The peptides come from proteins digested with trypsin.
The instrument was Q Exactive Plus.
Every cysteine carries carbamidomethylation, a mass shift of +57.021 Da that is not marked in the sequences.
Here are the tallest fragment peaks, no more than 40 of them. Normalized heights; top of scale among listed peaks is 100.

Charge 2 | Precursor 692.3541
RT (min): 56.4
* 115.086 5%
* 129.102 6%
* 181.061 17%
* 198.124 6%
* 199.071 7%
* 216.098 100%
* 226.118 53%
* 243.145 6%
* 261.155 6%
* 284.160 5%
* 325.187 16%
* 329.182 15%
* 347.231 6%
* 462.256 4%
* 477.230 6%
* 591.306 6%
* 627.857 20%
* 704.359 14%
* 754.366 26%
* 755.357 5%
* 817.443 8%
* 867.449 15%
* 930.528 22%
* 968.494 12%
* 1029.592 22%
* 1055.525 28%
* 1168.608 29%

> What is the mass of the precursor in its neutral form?
Taking the proton mass 1.00728 off the m/z and then multiplying by 2 gives 1382.694 Da.

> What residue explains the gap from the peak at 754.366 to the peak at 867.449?
For a gap of 113.083, the match is leucine or isoleucine (L/I), with residue mass 113.084.

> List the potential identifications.
SQLSTIYEDSLK (confidence 99%)

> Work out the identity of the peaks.
347.231,y3
462.256,y4
591.306,y5
754.366,y6
867.449,y7
968.494,y8
1055.525,y9
1168.608,y10
216.098,b2
329.182,b3
129.102,y1-18
199.071,b2-17

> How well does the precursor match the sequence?
The calculated value is m/z 692.3537, and the resulting error is +0.5 ppm.